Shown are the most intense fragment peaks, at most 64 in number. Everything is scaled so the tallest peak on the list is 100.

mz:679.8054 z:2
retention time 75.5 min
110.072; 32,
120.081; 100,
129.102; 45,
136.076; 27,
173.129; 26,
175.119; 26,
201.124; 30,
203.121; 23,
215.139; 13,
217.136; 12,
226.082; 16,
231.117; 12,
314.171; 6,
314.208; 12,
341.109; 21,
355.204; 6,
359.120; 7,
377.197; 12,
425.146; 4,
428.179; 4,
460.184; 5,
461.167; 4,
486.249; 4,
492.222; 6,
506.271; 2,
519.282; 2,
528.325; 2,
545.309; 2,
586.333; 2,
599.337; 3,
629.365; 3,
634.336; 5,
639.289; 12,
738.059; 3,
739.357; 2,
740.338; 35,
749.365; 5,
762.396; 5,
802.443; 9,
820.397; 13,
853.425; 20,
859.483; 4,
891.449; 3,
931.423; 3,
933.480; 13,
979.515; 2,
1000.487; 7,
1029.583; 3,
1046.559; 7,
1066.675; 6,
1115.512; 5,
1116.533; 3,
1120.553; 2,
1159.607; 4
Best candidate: ENDFLTFDAMR
How sure: very strong, 99%
Next best: none
Molecular formula: C59H87N15O20S; Theoretical neutral mass: 1357.5973 Da; Intensity explained: 44%; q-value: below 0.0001; Protein match: General transcription and DNA repair factor IIH helicase subunit XPD (Ercc2, O08811); Position in protein: 648-658; Measured neutral mass: 1357.596 Da
Annotation: 120.081 -> F immonium; 175.119 -> y1; 215.139 -> int(LT); 226.082 -> b2-H2O; 341.109 -> b3-H2O; 359.120 -> b3; 377.197 -> y3; 492.222 -> y4; 639.289 -> y5; 740.338 -> y6; 853.425 -> y7; 1000.487 -> y8; 1115.512 -> y9

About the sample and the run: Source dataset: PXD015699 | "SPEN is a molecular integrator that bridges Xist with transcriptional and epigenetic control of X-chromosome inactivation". Taxon: Mus musculus. The proteins had been digested by trypsin. MS/MS on Q Exactive HF-X, fragmentation by HCD.